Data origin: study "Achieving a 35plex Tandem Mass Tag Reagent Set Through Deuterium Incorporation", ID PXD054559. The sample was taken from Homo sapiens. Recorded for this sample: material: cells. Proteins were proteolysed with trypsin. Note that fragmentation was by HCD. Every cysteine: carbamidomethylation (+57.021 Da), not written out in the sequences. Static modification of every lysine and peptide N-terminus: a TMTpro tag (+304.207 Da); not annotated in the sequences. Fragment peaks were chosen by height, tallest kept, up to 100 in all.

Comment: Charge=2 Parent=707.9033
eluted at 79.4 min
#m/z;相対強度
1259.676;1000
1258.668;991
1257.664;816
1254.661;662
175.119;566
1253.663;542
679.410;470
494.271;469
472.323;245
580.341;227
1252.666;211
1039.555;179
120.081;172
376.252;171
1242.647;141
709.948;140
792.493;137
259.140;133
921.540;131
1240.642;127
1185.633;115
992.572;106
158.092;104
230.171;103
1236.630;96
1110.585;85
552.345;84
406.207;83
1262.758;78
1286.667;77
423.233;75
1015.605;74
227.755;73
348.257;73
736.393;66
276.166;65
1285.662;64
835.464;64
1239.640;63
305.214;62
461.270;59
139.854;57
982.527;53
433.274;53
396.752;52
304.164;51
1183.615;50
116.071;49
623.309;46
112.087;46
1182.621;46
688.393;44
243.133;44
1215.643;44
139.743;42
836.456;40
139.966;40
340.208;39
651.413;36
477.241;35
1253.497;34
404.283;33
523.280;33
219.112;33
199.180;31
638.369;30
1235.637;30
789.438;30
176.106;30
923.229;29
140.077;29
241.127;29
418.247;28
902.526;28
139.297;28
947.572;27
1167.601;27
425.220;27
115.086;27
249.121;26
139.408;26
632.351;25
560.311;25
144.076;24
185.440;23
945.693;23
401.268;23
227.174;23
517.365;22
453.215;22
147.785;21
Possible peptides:
#1 AGFVIEAFTR (confidence 99%)
Formula: C60[13C]7H104N14[15N]2O17 | Theoretical neutral mass: 1413.7941 Da | Error: -1.4 ppm | Cleavages seen: 9 of 9 | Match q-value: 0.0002 | Measured neutral mass: 1413.792 Da
Interpreted peaks:
112.087 imm(R-17)
120.081 imm(F)
158.092 y1-17
175.119 y1
259.140 y2-17
276.166 y2
304.164 int GFV
305.214 intact tag
348.257 a1
376.252 b1
406.207 y3-17
423.233 y3
433.274 b2
477.241 y4-17
494.271 y4
552.345 a3
580.341 b3
623.309 y5
651.413 a4
679.410 b4
736.393 y6
792.493 b5
835.464 y7
921.540 b6
982.527 y8
992.572 b7
1039.555 y9